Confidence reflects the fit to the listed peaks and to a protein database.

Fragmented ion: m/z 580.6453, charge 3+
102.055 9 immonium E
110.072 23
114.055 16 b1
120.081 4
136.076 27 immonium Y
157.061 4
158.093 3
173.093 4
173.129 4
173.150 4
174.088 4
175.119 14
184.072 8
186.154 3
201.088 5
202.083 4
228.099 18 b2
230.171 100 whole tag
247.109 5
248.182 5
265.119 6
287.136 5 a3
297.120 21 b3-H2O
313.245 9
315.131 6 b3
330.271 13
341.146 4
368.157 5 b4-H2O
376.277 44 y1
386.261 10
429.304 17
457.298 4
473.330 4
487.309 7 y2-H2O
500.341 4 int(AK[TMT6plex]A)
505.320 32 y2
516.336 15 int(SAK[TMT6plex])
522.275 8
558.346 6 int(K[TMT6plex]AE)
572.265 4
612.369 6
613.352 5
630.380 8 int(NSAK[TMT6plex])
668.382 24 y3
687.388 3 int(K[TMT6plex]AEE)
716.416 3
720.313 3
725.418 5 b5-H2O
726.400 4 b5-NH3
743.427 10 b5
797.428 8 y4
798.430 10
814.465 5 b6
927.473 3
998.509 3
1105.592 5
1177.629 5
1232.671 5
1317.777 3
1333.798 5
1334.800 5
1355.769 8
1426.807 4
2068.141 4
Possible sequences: {"[Acetyl]-ANSAK[TMT6plex]AEEYEK[TMT6plex]": "99%"}
Mods: acetylation on the N-terminus, a TMT 6/10/11-plex tag on K5 and a TMT 6/10/11-plex tag on K11; Monoisotopic mass: 1738.9143 Da; Mass error: -0.1 ppm; Explained intensity: 60%; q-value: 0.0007; Taxon: Homo sapiens; Neutral mass: 1738.914 Da; Stretches of unproven order: A4-K5

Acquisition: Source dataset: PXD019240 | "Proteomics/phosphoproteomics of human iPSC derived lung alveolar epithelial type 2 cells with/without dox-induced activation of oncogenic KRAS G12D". Sample origin: Homo sapiens. The sample: strain: iPSC line with NKX2-1 GFP and SFTPC tdTomato reporters; material: iPSC-derived alveolar epithelial type 2 cells; genotype: doxycycline-inducible KRAS G12D in AAVS1; extract: whole proteome; tmt mix: doxycycline vs vehicle. enzyme=trypsin. The spectra were recorded on Q Exactive HF-X. Fragment m/z values are singly charged equivalents where a charge could be assigned, and as recorded otherwise.